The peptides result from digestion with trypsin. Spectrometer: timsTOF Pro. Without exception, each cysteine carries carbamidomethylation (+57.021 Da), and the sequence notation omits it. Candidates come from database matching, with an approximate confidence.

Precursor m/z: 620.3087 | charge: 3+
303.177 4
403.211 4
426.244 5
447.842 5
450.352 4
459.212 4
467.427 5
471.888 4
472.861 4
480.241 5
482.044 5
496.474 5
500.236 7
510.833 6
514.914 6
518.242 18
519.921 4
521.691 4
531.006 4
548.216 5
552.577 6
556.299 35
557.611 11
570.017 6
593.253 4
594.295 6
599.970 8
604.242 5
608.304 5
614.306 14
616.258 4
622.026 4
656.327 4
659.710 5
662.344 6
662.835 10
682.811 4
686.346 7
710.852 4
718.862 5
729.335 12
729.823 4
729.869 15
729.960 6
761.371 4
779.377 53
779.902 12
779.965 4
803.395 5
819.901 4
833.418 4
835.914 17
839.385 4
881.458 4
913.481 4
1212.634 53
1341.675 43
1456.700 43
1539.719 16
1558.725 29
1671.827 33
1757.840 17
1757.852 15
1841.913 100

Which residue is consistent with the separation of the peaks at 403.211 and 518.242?
With a residue mass of 115.027, aspartate (D) matches the gap of 115.031.

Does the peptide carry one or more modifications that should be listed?
Modifications to report: none.

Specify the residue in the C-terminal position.
Arginine (R)

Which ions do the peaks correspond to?
y6 686.346 | y8 913.481 | y10++ 556.299 | y11 1212.634 | y12 1341.675 | y13 1456.700 | y14++ 779.377 | y14+++ 519.921 | y15++ 835.914 | y16 1757.852 | b4 403.211 | b5 518.242 | y12-H2O++ 662.344 | y12-NH3++ 662.835 | y14-H2O 1539.719 | b5-H2O 500.236 | b14-H2O++ 718.862 | precursor-H2O+++ 614.306 | int PTAR 426.244

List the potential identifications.
TSITDETPTARPSPETR
Confidence in the match: secure, 99%